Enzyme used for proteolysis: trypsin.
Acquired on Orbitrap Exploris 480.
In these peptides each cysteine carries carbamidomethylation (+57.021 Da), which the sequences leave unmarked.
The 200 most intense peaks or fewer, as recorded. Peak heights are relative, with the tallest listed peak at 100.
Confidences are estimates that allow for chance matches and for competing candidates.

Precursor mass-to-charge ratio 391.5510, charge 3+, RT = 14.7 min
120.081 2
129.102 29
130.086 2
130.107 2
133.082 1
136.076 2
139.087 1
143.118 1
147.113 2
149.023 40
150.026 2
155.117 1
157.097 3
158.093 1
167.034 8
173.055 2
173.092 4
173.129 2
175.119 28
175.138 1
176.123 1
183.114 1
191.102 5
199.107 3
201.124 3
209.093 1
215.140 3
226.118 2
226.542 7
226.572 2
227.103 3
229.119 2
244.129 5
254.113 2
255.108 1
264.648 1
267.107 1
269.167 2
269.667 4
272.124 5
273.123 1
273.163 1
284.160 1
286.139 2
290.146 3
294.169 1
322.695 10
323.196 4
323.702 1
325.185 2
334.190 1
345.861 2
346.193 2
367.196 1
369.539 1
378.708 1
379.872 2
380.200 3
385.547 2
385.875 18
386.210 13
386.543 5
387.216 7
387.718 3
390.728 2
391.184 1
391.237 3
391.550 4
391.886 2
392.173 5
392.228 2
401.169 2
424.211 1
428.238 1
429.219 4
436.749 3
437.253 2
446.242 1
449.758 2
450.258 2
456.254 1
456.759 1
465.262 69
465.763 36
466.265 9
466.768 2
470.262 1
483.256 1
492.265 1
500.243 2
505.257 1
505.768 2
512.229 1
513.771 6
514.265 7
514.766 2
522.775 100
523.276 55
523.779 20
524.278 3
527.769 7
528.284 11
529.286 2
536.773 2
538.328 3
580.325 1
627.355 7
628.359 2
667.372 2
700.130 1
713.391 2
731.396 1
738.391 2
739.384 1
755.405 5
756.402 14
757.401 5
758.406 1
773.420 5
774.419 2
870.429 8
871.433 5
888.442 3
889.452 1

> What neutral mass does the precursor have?
The calculation (m/z − 1.00728) × 3 returns 1171.631 Da.

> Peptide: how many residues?
The peptide is 10 residues long.

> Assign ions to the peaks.
175.119 → y1+ +R
290.146 → y2+ +D
446.242 → y3+ +R
273.163 → y4++ +V
322.695 → y5++ +V
773.420 → y6+ +E
436.749 → y7++ +V
465.262 → y8++ +G
522.775 → y9++ +D
244.129 → b2+ +KD
158.093 → y1-NH3+
428.238 → y3-H2O+
429.219 → y3-NH3+
528.284 → y4-NH3+
264.648 → y4-NH3++
627.355 → y5-NH3+
756.402 → y6-NH3+
378.708 → y6-NH3++
456.254 → y8-H2O++
513.771 → y9-H2O++
514.265 → y9-NH3++
226.118 → b2-H2O+
227.103 → b2-NH3+
512.229 → b5-NH3+
385.547 → p-H2O+++
385.875 → p-NH3+++
391.550 → p+++
129.102 → internal-GV-CO
157.097 → internal-GV
173.055 → internal-DG
201.124 → internal-VE-CO
229.119 → internal-VE
272.124 → internal-DGV
286.139 → internal-GVE
401.169 → internal-DGVE
130.107 → internal-GV-CO M+1
176.123 → y1+ M+1
323.196 → y5++ M+1
386.210 → p-NH3+++ M+1
386.543 → p-NH3+++ M+2
391.886 → p+++ M+1
437.253 → y7++ M+1
465.763 → y8++ M+1
466.265 → y8++ M+2
466.768 → y8++ M+3
514.766 → y9-NH3++ M+1
523.276 → y9++ M+1
523.779 → y9++ M+2
524.278 → y9++ M+3
529.286 → y4-NH3+ M+1
628.359 → y5-NH3+ M+1
757.401 → y6-NH3+ M+1
758.406 → y6-NH3+ M+2
774.419 → y6+ M+1

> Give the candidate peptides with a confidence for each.
KDGVEVVRDR
P(correct): 0.99

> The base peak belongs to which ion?
m/z 522.775 is due to y9++, that is, the last 9 residues (DGVEVVRDR), charge 2+.

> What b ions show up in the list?
b2.

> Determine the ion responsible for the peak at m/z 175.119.
m/z 175.119 represents y1+, namely the last residue (R), charge 1+.

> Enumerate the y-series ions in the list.
y1, y2, y3, y4, y5, y6, y7, y8 and y9.